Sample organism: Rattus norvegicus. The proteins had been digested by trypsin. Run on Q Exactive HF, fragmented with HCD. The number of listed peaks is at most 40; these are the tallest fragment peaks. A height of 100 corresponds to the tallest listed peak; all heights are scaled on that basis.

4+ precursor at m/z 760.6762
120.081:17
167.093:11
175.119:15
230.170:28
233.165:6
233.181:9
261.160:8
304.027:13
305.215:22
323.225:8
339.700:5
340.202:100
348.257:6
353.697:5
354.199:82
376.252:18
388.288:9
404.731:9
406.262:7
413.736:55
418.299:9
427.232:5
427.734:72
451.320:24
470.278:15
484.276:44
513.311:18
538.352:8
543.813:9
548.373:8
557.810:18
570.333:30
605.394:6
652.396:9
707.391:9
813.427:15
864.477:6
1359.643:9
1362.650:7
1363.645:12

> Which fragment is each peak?
451.320 y1 +K[TMTpro]; 538.352 y2 +S; 652.396 y3 +N; 864.477 y10++; 376.252 b1 +[TMTpro]-A; 513.311 b2 +H; 570.333 b3 +G; 707.391 b4 +H; 354.199 b4++; 427.734 b5++ +F; 484.276 b6++ +L; 557.810 b7++ +F; 348.257 a1; 233.165 internal FL-CO; 261.160 internal FL; 120.081 immonium F; 305.215 whole tag

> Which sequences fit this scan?
[TMTpro]-AHGHFLFVVGEDDK[TMTpro]NLNSK[TMTpro]
Confidence: near certain